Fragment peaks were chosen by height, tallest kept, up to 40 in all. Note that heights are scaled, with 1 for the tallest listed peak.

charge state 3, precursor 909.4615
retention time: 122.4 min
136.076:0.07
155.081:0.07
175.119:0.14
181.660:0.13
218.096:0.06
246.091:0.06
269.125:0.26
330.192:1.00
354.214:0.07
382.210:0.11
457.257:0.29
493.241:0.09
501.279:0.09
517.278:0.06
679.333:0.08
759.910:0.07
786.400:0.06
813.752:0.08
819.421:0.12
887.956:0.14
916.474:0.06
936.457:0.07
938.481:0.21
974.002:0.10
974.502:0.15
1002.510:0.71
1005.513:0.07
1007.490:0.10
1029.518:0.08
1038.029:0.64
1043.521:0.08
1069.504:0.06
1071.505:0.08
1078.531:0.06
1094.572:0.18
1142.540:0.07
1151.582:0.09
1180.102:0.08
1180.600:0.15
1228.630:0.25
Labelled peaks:
- 155.08: int PG
- 175.12: y1
- 269.13: int PGN
- 382.21: int PGNL
- 819.42: y23³⁺
- 887.96: y15²⁺
- 938.48: y16²⁺
- 974.00: y17²⁺
- 974.50: y17²⁺ isotope
- 1002.51: y18²⁺
- 1005.51: y8
- 1029.52: y19-NH3²⁺
- 1038.03: y19²⁺
- 1094.57: y20²⁺
- 1151.58: y21²⁺
- 1180.10: y22²⁺
- 1180.60: y22²⁺ isotope
- 1228.63: y23²⁺
Best hit: (ac)-VEPGNLAGATGAEWIGRPPHEELQR (strong)
PTMs: acetylation on the N-terminus | Theoretical neutral mass: 2725.3572 Da | Share of listed intensity explained: 56% | Bond coverage: 11 of 24 | Source protein: Probable inactive lipase Rv1592c (Rv1592c, P9WK89) | Position in protein: 2-26 | Organism: Mycobacterium tuberculosis

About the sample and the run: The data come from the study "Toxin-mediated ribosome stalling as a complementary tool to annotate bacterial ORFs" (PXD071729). Biological source: Mycobacterium tuberculosis H37Rv. The peptides come from proteins digested with trypsin. Instrument used: Orbitrap Eclipse.